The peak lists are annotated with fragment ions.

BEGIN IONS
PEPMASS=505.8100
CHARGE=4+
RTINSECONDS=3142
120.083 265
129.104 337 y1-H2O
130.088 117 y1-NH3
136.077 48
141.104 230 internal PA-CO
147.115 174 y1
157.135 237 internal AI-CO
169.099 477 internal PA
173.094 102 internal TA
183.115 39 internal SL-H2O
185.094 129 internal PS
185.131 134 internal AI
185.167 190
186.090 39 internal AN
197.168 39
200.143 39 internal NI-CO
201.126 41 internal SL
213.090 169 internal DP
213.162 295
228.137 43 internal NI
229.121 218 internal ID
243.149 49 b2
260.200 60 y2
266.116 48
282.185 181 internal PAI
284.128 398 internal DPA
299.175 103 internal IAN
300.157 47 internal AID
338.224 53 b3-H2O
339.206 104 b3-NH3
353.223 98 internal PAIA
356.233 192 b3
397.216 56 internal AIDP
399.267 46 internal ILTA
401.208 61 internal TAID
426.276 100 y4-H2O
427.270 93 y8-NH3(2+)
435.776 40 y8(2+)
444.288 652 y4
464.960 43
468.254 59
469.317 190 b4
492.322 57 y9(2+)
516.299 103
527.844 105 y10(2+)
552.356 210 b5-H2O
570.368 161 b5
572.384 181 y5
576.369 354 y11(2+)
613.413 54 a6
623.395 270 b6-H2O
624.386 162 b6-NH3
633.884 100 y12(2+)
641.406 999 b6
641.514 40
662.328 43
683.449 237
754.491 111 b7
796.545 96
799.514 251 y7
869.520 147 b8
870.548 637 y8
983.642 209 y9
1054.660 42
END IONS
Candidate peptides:
1) KNILTAIDPAIANLKPSLK | 0.90
Modifications: none; Molecular formula: C92H162N24O26; Calculated monoisotopic mass: 2019.2092 Da; Matched intensity: 85%; Bonds covered: 15 of 18; Observed mass: 2019.211 Da; Residues the ladder does not order: K1-N2, N13-L14, P16-S17

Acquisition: The biological material was derived from Homo sapiens. Fragmentation by HCD.